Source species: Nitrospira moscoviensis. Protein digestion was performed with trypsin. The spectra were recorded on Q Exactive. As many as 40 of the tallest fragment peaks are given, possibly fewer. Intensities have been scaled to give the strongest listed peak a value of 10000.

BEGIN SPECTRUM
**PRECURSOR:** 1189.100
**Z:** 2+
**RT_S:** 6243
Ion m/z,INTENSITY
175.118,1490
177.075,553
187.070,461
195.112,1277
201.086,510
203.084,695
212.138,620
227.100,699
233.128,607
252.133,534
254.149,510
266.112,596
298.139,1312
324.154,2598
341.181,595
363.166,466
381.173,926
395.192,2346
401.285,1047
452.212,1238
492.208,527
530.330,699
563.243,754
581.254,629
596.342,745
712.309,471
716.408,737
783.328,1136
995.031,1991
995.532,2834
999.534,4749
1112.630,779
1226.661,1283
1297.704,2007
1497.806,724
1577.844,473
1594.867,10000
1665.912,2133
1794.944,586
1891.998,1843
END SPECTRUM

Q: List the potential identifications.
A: MAEGPPEAPSLANLPWWELLR, very high

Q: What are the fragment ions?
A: 175.118 -> y1, 187.070 -> int EG, 195.112 -> int PP, 201.086 -> int AE, 203.084 -> b2, 227.100 -> int PE, 252.133 -> int GPP, 298.139 -> int PEA, 324.154 -> int PPE, 381.173 -> int EGPP, 395.192 -> int PPEA, 401.285 -> y3, 530.330 -> y4, 596.342 -> int PSLANL, 716.408 -> y5, 783.328 -> b8, 995.031 -> y17^2+, 995.532 -> y17^2+ M+1, 999.534 -> y7, 1112.630 -> y8, 1226.661 -> y9, 1297.704 -> y10, 1497.806 -> y12, 1577.844 -> y13-NH3, 1594.867 -> y13, 1665.912 -> y14, 1794.944 -> y15, 1891.998 -> y16